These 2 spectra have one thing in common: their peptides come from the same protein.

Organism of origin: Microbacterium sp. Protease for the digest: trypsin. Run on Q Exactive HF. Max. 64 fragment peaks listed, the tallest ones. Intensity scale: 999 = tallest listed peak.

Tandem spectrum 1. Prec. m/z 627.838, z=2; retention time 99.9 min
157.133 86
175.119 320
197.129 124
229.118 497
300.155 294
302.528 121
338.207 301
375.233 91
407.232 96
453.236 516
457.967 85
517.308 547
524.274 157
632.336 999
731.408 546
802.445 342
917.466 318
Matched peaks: 175.119 (y(1)); 375.233 (y(3)); 517.308 (y(5)); 632.336 (y(6)); 731.408 (y(7)); 802.445 (y(8)); 917.466 (y(9)); 338.207 (b(3)); 453.236 (b(4)); 524.274 (b(5)); 197.129 (a(2)); 229.118 (int. LD); 300.155 (int. LDA)
Call: (-17.03)-QILDAVDAASLR
Probability correct: 99%

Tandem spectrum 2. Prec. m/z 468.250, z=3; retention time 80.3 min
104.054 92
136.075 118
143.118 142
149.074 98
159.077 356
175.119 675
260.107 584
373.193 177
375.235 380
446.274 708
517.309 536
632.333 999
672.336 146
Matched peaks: 175.119 (y(1)); 375.235 (y(3)); 446.274 (y(4)); 517.309 (y(5)); 632.333 (y(6)); 260.107 (b(2)); 373.193 (b(3)); 672.336 (b(6)); 159.077 (int. AS); 104.054 (Imm-M)
Call: MQILDAVDAASLR
Probability correct: 99%

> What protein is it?
Large ribosomal subunit protein bL19 (rplS, A0A4Y4B2M0, Microbacterium maritypicum).

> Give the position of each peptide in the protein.
MQILDAVDAASLR (7-19), QILDAVDAASLR (8-19).

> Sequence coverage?
Covered residues: 13/121 (11%).